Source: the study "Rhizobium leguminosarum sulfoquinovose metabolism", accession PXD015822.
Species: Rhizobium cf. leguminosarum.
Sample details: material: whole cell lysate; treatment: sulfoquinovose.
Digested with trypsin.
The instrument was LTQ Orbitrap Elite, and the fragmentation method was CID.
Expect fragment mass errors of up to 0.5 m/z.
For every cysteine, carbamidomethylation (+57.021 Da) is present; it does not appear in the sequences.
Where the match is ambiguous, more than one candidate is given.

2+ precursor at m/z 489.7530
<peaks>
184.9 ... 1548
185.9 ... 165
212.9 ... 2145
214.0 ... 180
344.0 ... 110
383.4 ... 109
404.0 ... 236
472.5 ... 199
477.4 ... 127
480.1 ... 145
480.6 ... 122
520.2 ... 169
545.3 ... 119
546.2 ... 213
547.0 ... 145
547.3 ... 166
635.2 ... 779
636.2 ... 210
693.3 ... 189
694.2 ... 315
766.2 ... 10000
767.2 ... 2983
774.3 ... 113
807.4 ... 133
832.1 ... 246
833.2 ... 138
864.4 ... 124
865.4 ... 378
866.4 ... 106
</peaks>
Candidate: LVMDMIEK (0.99)
Elemental formula: C42H75N9O13S2
Monoisotopic mass: 977.4926 Da
Bond coverage: 4 of 7
Observed mass: 977.491 Da
Stretches of unproven order: D4-E7
Labelled peaks: 184.9 a2 | 212.9 b2 | 635.2 y5 | 636.2 y5 isotope | 766.2 y6 | 767.2 y6 isotope | 832.1 b7 | 833.2 b7 isotope | 865.4 y7 | 866.4 y7 isotope